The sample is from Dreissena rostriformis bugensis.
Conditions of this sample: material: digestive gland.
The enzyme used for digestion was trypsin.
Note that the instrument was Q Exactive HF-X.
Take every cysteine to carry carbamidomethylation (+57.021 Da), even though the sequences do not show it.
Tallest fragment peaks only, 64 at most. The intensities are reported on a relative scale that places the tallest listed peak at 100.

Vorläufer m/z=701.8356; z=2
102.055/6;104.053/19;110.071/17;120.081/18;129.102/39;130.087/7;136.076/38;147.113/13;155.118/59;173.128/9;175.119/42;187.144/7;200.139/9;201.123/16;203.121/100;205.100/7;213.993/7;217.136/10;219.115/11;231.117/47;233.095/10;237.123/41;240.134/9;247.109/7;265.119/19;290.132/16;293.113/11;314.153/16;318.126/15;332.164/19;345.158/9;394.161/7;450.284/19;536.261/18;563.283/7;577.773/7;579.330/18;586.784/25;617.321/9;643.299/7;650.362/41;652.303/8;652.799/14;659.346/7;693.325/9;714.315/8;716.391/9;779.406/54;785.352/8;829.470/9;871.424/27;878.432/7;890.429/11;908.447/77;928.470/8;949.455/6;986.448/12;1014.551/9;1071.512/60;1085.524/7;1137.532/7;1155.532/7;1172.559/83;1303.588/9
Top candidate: VMTYEEAEKFR (confidence 0.99)
Modifications: none
Explained intensity: 66%
Termini: one end was not made by the enzyme
Ions assigned:
102.055/6 E immonium;104.053/19 M immonium;110.071/17 unassigned;120.081/18 F immonium;129.102/39 unassigned;130.087/7 unassigned;136.076/38 Y immonium;147.113/13 unassigned;155.118/59 unassigned;173.128/9 unassigned;175.119/42 y1;187.144/7 unassigned;200.139/9 unassigned;201.123/16 unassigned;203.121/100 a2;205.100/7 int(MT-CO);213.993/7 unassigned;217.136/10 unassigned;219.115/11 unassigned;231.117/47 b2;233.095/10 int(MT);237.123/41 int(TY-CO);240.134/9 unassigned;247.109/7 int(TY-H2O);265.119/19 int(TY);290.132/16 unassigned;293.113/11 int(YE);314.153/16 b3-H2O;318.126/15 unassigned;332.164/19 b3;345.158/9 unassigned;394.161/7 int(TYE);450.284/19 y3;536.261/18 y8^2;563.283/7 unassigned;577.773/7 y9-H2O^2;579.330/18 y4;586.784/25 y9^2;617.321/9 unassigned;643.299/7 y10-H2O^2;650.362/41 y5;652.303/8 y10^2;652.799/14 unassigned;659.346/7 unassigned;693.325/9 parent-NH3^2;714.315/8 unassigned;716.391/9 unassigned;779.406/54 y6;785.352/8 unassigned;829.470/9 unassigned;871.424/27 unassigned;878.432/7 unassigned;890.429/11 unassigned;908.447/77 y7;928.470/8 unassigned;949.455/6 unassigned;986.448/12 unassigned;1014.551/9 unassigned;1071.512/60 y8;1085.524/7 unassigned;1137.532/7 unassigned;1155.532/7 y9-NH3;1172.559/83 y9;1303.588/9 unassigned